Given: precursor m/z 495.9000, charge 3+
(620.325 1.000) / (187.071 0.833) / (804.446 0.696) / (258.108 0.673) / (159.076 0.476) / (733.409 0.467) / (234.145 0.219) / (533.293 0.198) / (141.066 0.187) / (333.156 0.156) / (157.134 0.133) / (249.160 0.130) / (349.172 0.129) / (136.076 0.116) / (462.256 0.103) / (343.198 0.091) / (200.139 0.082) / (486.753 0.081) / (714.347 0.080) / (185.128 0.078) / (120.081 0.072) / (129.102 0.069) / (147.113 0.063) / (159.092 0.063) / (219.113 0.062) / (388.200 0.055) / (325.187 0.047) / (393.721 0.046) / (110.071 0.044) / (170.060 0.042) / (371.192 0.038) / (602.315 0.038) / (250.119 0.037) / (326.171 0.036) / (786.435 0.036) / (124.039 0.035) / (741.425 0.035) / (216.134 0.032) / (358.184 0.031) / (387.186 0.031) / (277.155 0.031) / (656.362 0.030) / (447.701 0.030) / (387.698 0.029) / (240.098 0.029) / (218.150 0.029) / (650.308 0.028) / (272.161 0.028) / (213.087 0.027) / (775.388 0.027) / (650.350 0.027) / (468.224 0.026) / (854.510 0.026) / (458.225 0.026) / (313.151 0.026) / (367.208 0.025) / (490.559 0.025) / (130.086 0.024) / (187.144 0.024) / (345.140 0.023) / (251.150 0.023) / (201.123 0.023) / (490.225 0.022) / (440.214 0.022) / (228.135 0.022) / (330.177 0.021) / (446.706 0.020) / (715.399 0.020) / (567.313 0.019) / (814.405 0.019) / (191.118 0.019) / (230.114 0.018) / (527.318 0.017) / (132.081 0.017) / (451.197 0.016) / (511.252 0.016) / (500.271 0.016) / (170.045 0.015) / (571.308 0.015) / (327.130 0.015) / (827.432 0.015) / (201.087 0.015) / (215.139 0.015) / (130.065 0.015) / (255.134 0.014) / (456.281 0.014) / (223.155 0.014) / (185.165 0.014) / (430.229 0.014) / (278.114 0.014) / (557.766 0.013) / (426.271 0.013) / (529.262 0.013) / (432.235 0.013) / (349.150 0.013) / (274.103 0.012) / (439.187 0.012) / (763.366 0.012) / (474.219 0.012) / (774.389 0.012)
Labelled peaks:
b3 258.11
a4 343.20
b8 714.35
imm F 120.08
y1-H2O 129.10
y1 147.11
b4 371.19
y2-NH3 277.16
b3-H2O 240.10
b5 458.23
p-NH3+++ 13C 490.56
y1-NH3 130.09
p-NH3+++ 490.23
b5-H2O 440.21
a3 230.11
b2 201.09
a5 430.23
First choice: EAGLSNAAFESDFK - 85%
Formula: C65H96N16O24
Calculated mass: 1484.6783 Da
Precursor error: -0.1 ppm
Explained intensity: 16%
From protein: Kinesin-like protein KIF18A (KIF18A, Q8NI77)

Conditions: Sample from Homo sapiens. Sample conditions: material: PBMC-derived macrophages; treatment: untreated; time: 48 h; medium: RPMI-1640 with 5% human serum and M-CSF. Digested with trypsin. Spectra were acquired by HCD fragmentation; the instrument was Orbitrap Exploris 480.